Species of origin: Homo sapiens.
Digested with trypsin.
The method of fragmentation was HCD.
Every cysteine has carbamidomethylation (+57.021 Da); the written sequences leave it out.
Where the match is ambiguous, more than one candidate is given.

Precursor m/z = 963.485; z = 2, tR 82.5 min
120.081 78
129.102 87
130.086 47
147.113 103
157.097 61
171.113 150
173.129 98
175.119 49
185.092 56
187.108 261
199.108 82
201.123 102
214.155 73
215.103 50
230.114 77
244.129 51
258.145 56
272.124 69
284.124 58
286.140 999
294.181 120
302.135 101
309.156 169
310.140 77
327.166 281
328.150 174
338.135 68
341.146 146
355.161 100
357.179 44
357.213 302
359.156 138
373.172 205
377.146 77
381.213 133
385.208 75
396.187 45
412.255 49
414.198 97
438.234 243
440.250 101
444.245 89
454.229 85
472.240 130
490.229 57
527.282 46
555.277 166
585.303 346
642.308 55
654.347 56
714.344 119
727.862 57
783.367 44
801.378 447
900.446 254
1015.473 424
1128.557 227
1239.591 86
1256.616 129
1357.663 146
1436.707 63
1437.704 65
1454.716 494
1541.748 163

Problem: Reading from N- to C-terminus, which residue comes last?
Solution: Lysine, K.

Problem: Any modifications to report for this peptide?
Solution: Yes. Modification entry: deamidation on Q13.

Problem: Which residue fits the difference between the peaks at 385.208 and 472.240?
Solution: The spacing of 87.032 matches serine (S), whose residue mass is 87.032.

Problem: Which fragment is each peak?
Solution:
286.140 b3
1454.716 y13
801.378 y7
1015.473 y9
585.303 y5
357.213 a4
327.166 internal PTQ
187.108 internal VS
900.446 y8
438.234 y4
1128.557 y10
309.156 internal PTQ-H2O
555.277 internal PTQID
1541.748 y14
171.113 b2
1357.663 y12
359.156 internal GDVS
381.213 y3
472.240 b5
1256.616 y11
294.181 y2
714.344 y6
147.113 y1
440.250 internal PTQI
302.135 internal DVS
414.198 internal SPTQ
444.245 a5
129.102 y1-H2O
1239.591 y11-NH3
454.229 b5-H2O
199.108 internal PT
120.081 F immonium
230.114 internal TQ
385.208 b4
272.124 internal GDV
1437.704 y13-H2O iso1
1436.707 y13-H2O
157.097 internal SP-CO
284.124 internal DVS-H2O
727.862 y13++
258.145 a3
654.347 internal PTQIDV
185.092 internal SP
215.103 internal DV
130.086 y1-NH3
783.367 y7-H2O
357.179 internal QID

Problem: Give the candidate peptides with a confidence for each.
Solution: {"LGDVSPTQIDVSQ(+0.98)FGSFK": "highly likely, 90%"}

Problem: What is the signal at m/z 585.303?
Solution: What appears at m/z 585.303 is y5, namely the last 5 residues (FGSFK), charge 1+.

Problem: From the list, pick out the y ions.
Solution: y1, y2, y3, y4, y5, y6, y7, y8, y9, y10, y11, y12, y13 and y14.

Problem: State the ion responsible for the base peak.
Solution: m/z 286.140 is due to b3, that is, the first 3 residues (LGD), charge 1+.

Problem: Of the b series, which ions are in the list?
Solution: b2, b3, b4 and b5.